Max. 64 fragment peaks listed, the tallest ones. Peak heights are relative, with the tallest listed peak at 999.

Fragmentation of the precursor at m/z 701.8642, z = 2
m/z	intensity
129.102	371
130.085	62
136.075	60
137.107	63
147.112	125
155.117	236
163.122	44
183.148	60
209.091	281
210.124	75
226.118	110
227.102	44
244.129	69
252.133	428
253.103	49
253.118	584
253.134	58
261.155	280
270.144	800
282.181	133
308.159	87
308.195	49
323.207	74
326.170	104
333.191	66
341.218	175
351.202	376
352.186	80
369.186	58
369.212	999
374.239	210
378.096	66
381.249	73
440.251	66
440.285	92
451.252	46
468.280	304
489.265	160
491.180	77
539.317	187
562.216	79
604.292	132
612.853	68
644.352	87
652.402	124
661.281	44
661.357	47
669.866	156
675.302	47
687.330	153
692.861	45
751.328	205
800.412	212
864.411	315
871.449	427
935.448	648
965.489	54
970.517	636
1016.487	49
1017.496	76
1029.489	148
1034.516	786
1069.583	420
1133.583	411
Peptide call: [+26.0157]-DKVVALM[+15.9949]DDLNK
ID confidence: fairly high
Alternative assignments: -
Explained intensity: 83%; From protein: Chromosome partitioning protein ParA (Fjoh_4571, A5FB50); Position in protein: 84-95; Organism: Flavobacterium johnsoniae; Measured neutral mass: 1401.714 Da; Order taken from the database: D1-K2
Explained peaks: 369.212 is b3, 270.144 is b2, 1034.516 is y9, 935.448 is y8, 970.517 is y9-CH4SO, 253.118 is b2-NH3, 252.133 is b2-H2O, 871.449 is y8-CH4SO, 1069.583 is y10-CH4SO, 1133.583 is y10, 351.202 is b3-H2O, 129.102 is y1-H2O, 864.411 is y7, 468.280 is b4, 261.155 is y2, 800.412 is y7-CH4SO, 374.239 is y3, 751.328 is y6, 539.317 is b5, 341.218 is a3, 489.265 is y4, 669.866 is p-CH4SO^2+, 687.330 is y6-CH4SO, 1029.489 is b9, 604.292 is y5, 147.112 is y1, 652.402 is b6, 440.285 is a4, 352.186 is b3-NH3, 491.180 is int LM[+15.9949]DD, 1017.496 is y9-NH3, 244.129 is y2-NH3, 378.096 is int M[+15.9949]DD, 130.085 is y1-NH3, 965.489 is b9-CH4SO, 451.252 is b4-NH3, 692.861 is p-H2O^2+

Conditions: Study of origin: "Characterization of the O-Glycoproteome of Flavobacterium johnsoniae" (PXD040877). Biological source: Flavobacterium johnsoniae UW101. Recorded for this sample: strain: UW101; extract: SDS-PAGE gel bands, trypsin digest. Protease used: trypsin. The mass spectrometer used for acquisition was Orbitrap Fusion Lumos.